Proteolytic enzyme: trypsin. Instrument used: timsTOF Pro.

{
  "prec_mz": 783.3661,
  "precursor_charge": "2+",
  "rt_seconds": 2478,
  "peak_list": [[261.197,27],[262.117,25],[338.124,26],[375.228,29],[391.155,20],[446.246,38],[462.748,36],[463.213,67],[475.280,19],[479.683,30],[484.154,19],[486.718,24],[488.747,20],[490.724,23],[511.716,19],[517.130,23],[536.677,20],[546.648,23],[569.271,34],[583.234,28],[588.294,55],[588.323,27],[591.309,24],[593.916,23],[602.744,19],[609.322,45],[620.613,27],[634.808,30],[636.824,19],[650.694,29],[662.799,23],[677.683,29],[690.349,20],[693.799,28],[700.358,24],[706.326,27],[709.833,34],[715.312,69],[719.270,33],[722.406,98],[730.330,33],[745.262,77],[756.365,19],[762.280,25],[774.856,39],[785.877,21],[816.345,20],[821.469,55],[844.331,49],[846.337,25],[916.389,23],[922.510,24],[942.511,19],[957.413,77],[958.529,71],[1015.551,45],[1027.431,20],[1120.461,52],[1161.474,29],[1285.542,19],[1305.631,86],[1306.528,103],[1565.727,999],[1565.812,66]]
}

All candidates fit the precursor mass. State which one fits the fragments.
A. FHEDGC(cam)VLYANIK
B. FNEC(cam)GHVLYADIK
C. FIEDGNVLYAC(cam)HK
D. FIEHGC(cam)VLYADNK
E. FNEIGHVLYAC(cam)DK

The answer is B.

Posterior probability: 99%
Fragment assignments: precursor+ 1565.727, b(11)+ 1306.528, y(6)+ 722.406, b(6)+ 745.262, b(8)+ 957.413, y(8)+ 958.529, internal LYAD 463.213, y(7)+ 821.469, y(10)++ 588.294, b(9)+ 1120.461, b(7)+ 844.331, y(5)+ 609.322, y(9)+ 1015.551, precursor-NH3++ 774.856, y(12)++ 709.833, y(3)+ 375.228, b(2)+ 262.117, y(5)-H2O+ 591.309, a(7)+ 816.345, b(3)+ 391.155, internal EC(cam)GH 484.154